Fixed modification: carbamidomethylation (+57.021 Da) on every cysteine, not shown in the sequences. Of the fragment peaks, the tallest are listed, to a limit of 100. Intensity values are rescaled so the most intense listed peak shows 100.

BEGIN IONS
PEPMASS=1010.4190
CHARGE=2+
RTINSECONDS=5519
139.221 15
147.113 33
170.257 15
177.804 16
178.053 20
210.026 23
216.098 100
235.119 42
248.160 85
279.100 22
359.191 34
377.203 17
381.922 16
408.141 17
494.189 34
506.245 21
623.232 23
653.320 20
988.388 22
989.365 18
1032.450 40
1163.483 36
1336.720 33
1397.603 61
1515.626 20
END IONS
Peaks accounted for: 147.113 -> y1+, 248.160 -> y2+, 377.203 -> y3+, 506.245 -> y4+, 653.320 -> y5+, 1032.450 -> y8+, 1163.483 -> y9+, 1397.603 -> y11+, 216.098 -> b2+, 494.189 -> b4+, 623.232 -> b5+, 988.388 -> b8+, 359.191 -> y3-H2O+, 235.119 -> int PH, 279.100 -> int YD, 408.141 -> int YDE
Leading candidate: TNYDEPHMYTDFEETK, 0.99
PTMs: none; Molecular formula: C88H122N20O33S; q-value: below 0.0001; Protein match: Uncharacterized protein (LtaPh_2824300, A0A640KLN4); Residues: 148-163; Organism: Leishmania tarentolae

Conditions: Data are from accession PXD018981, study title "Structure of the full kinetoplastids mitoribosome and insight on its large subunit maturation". Species listed for the study: Leishmania tarentolae and Trypanosoma cruzi cruzi. enzyme=trypsin. Mass spectrometer: Q Exactive.